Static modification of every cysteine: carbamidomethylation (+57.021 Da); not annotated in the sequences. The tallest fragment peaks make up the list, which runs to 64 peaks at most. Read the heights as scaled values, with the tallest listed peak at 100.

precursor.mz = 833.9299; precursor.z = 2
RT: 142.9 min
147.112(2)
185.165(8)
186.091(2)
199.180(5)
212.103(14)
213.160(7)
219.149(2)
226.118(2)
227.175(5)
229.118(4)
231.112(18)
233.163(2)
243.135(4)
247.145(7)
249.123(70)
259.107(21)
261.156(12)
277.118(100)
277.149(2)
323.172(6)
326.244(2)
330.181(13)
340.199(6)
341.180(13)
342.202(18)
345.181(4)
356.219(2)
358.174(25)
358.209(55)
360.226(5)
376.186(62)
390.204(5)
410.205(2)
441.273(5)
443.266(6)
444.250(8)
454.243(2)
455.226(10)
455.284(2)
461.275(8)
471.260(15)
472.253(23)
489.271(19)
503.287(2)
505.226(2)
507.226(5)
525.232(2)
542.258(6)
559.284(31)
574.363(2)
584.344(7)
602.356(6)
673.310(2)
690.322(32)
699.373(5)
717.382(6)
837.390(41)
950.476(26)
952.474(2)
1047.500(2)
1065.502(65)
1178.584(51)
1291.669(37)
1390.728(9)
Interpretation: EFVLLDLFMSNPNK
Estimated probability: 0.99
Formula: C77H119N17O22S | Calculated mass: 1665.8436 Da | Share of listed intensity explained: 91% | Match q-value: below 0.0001 | Neutral mass: 1665.845 Da
Peak assignments:
* 147.112 = y1
* 185.165 = internal VL-CO
* 199.180 = internal LL-CO
* 212.103 = internal NP
* 213.160 = internal VL
* 219.149 = internal FV-CO
* 227.175 = internal LL
* 229.118 = internal LD
* 247.145 = internal FV
* 249.123 = a2
* 259.107 = b2-H2O
* 261.156 = y2
* 277.118 = b2
* 326.244 = internal VLL
* 340.199 = y3-H2O
* 341.180 = y3-NH3
* 342.202 = internal LLD
* 358.174 = b3-H2O
* 358.209 = y3
* 360.226 = internal FVL
* 376.186 = b3
* 441.273 = internal VLLD
* 454.243 = y4-H2O
* 455.226 = y4-NH3
* 455.284 = internal LLDL
* 461.275 = a4
* 471.260 = b4-H2O
* 472.253 = y4
* 489.271 = b4
* 507.226 = internal DLFM
* 542.258 = y5-NH3
* 559.284 = y5
* 574.363 = a5
* 584.344 = b5-H2O
* 602.356 = b5
* 690.322 = y6
* 699.373 = b6-H2O
* 717.382 = b6
* 837.390 = y7
* 950.476 = y8
* 1047.500 = y9-H2O
* 1065.502 = y9
* 1178.584 = y10
* 1291.669 = y11
* 1390.728 = y12

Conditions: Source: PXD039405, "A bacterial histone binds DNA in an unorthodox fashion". The sample: organism: Bdellovibrio bacteriovorus; material: cells; extract: whole cell extract; method: Q Exactive, HCD, 120 min gradient. Protease: trypsin. Precursor fragmentation: HCD.